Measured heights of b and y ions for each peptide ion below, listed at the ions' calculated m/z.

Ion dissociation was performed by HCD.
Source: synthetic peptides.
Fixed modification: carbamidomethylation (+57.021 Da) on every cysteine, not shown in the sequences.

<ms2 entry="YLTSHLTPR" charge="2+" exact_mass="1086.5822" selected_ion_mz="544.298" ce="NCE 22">
<m_z>175.119 272.172 277.155 312.185 355.701 373.219 378.202 406.225 462.767 465.234 486.303 602.293 623.362 710.394 715.377 811.442 816.425 924.526</m_z>
<intensity>4 23 43 6 15 30 15 100 29 2 28 12 28 27 20 85 14 3</intensity>
<assignment>"y1+" "y2+" "b2+" "y5++" "y6++" "y3+" "b3+" "y7++" "y8++" "b4+" "y4+" "b5+" "y5+" "y6+" "b6+" "y7+" "b7+" "y8+"</assignment>
</ms2>

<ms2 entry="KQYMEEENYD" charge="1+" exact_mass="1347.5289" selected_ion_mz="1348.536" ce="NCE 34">
<m_z>257.161 297.108 411.151 420.224 551.265 680.307 809.350 938.392 1052.435 1215.499</m_z>
<intensity>43 21 12 78 66 81 80 100 83 30</intensity>
<assignment>"b2+" "y2+" "y3+" "b3+" "b4+" "b5+" "b6+" "b7+" "b8+" "b9+"</assignment>
</ms2>

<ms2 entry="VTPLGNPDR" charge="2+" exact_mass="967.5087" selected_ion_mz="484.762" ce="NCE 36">
<m_z>175.119 201.123 384.704 387.199 501.242 558.263 671.347 768.400 869.448</m_z>
<intensity>25 10 24 16 7 100 60 56 1</intensity>
<assignment>"y1+" "b2+" "y7++" "y3+" "y4+" "y5+" "y6+" "y7+" "y8+"</assignment>
</ms2>

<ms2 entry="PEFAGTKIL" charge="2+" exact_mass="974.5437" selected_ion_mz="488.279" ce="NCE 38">
<m_z>132.102 227.103 245.186 373.281 374.171 422.732 445.208 474.329 502.230 531.350 602.387 603.277 731.372 749.456 878.498</m_z>
<intensity>8 100 12 13 40 1 11 2 6 5 5 7 6 6 4</intensity>
<assignment>"y1+" "b2+" "y2+" "y3+" "b3+" "b8++" "b4+" "y4+" "b5+" "y5+" "y6+" "b6+" "b7+" "y7+" "y8+"</assignment>
</ms2>

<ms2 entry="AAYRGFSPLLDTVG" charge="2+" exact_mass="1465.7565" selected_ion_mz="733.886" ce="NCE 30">
<m_z>143.081 175.108 276.155 377.188 391.182 425.714 462.246 482.256 504.266 519.267 538.798 596.311 646.835 666.336 696.370 714.403 753.368 963.505 1076.589 1191.616 1292.663</m_z>
<intensity>3 19 4 2 2 37 6 28 2 2 31 19 31 19 1 4 49 100 39 32 17</intensity>
<assignment>"b2+" "y2+" "y3+" "b7++" "y4+" "b8++" "b4+" "b9++" "y5+" "b5+" "b10++" "b11++" "b12++" "b6+" "b13++" "y7+" "b7+" "b9+" "b10+" "b11+" "b12+"</assignment>
</ms2>

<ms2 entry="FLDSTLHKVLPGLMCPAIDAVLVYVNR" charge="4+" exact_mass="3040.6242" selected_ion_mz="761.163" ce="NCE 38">
<m_z>175.119 261.160 289.162 376.187 388.230 463.219 551.294 564.266 571.634 577.832 626.358 650.362 654.869 711.411 763.446 776.931 814.409 856.947 862.515 867.458 905.473 933.552 940.992 942.504 944.495 1041.573 1048.579 1055.047 1090.566 1154.657 1161.663 1421.815 1552.856</m_z>
<intensity>50 26 13 6 32 5 99 2 3 3 3 100 5 17 77 16 12 19 20 3 3 11 12 15 3 11 18 5 3 20 7 3 5</intensity>
<assignment>"y1+" "b2+" "y2+" "b3+" "y3+" "b4+" "y4+" "b5+" "b15+++" "b10++" "b11++" "y5+" "b12++" "b13++" "y6+" "b14++" "b7+" "b15++" "y7+" "y15++" "b16++" "y8+" "b17++" "b8+" "y17++" "b9+" "y9+" "b19++" "b20++" "b10+" "y10+" "b13+" "b14+"</assignment>
</ms2>

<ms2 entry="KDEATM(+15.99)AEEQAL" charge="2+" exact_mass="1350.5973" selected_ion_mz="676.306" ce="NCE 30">
<m_z>132.102 203.139 244.129 331.198 373.172 382.168 444.209 446.689 511.211 575.240 610.759 692.292 763.329 892.372 1021.414 1149.473 1220.510</m_z>
<intensity>55 96 11 15 14 13 24 33 55 19 45 47 53 100 55 54 18</intensity>
<assignment>"y1+" "y2+" "b2+" "y3+" "b3+" "b7++" "b4+" "b8++" "b9++" "b10++" "b11++" "b6+" "b7+" "b8+" "b9+" "b10+" "b11+"</assignment>
</ms2>

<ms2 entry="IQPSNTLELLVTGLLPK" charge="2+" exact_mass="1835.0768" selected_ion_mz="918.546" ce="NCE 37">
<m_z>147.113 242.150 244.166 357.250 470.334 527.355 628.403 641.325 727.471 754.409 840.555 953.639 996.536 1082.682 1195.766 1296.814 1410.857 1497.889 1594.941</m_z>
<intensity>15 32 100 22 6 13 24 2 16 2 14 15 2 17 8 4 2 3 7</intensity>
<assignment>"y1+" "b2+" "y2+" "y3+" "y4+" "y5+" "y6+" "b6+" "y7+" "b7+" "y8+" "y9+" "b9+" "y10+" "y11+" "y12+" "y13+" "y14+" "y15+"</assignment>
</ms2>

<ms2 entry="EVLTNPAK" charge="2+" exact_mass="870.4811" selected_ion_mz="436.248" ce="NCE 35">
<m_z>147.113 218.150 229.118 315.203 322.192 429.246 530.293 643.377 742.446</m_z>
<intensity>16 12 10 100 4 33 66 55 2</intensity>
<assignment>"y1+" "y2+" "b2+" "y3+" "y6++" "y4+" "y5+" "y6+" "y7+"</assignment>
</ms2>

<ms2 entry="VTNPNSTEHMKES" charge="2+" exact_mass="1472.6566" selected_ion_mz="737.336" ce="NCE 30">
<m_z>201.123 315.166 363.187 494.228 531.730 580.256 631.287 637.278 684.814 687.801 861.377 948.409 1062.452 1159.505 1273.548</m_z>
<intensity>17 10 20 9 7 76 8 50 17 24 9 17 8 100 16</intensity>
<assignment>"b2+" "b3+" "y3+" "y4+" "y9++" "y10++" "y5+" "y11++" "b12++" "y12++" "y7+" "y8+" "y9+" "y10+" "y11+"</assignment>
</ms2>